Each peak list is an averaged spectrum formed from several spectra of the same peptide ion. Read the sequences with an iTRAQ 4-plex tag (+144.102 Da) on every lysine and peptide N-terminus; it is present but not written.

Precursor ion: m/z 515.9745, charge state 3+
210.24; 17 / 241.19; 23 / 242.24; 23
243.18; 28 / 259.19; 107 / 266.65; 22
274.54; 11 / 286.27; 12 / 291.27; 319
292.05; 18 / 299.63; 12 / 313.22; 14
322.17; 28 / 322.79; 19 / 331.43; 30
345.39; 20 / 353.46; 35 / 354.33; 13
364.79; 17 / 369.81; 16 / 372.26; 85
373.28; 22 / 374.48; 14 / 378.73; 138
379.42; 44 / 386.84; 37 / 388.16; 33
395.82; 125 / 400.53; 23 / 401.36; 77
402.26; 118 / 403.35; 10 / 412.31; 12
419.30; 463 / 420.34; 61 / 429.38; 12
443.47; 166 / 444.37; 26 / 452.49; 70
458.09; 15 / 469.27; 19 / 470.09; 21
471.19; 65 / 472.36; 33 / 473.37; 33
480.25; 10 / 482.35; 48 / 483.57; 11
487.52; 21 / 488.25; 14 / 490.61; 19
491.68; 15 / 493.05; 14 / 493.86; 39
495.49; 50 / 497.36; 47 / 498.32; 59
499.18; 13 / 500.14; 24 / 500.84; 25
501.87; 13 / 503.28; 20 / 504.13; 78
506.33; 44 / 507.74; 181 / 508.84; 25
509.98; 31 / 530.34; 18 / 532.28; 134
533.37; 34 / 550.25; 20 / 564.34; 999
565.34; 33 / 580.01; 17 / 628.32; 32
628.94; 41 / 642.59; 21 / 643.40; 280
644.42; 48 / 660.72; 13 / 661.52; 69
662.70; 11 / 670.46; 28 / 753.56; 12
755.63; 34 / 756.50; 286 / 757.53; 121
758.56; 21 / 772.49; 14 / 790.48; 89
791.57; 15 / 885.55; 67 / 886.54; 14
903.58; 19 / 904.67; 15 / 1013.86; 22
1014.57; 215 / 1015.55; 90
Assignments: 291.27 = y1, 378.73 = b6^2, 395.82 = y5^2, 402.26 = y2-NH3, 403.35 = y2-NH3 isotope, 419.30 = y2, 420.34 = y2 isotope, 443.47 = b7^2 or y6-H2O^2, 473.37 = b3, 507.74 = b8^2, 532.28 = y3, 533.37 = y3 isotope, 564.34 = b9^2, 643.40 = b5, 661.52 = y4, 662.70 = y4 isotope, 756.50 = b6, 757.53 = b6 isotope, 790.48 = y5, 791.57 = y5 isotope, 885.55 = b7, 886.54 = b7 isotope, 1014.57 = b8, 1015.55 = b8 isotope
Putative peptide: TVQGLIEELQK
ID confidence: confident, 99%
Mods: only the fixed ones | Elemental formula: C63[13C]6H120N16[15N]2O21 | Theoretical neutral mass: 1544.9017 Da | Protein's organism: Arabidopsis thaliana | Residues whose order the peaks leave open: T1-Q3, G4-L5

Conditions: This one is from Arabidopsis thaliana. Fragmentation type: CID. Fragment masses are of low resolution, good to about 0.5 m/z.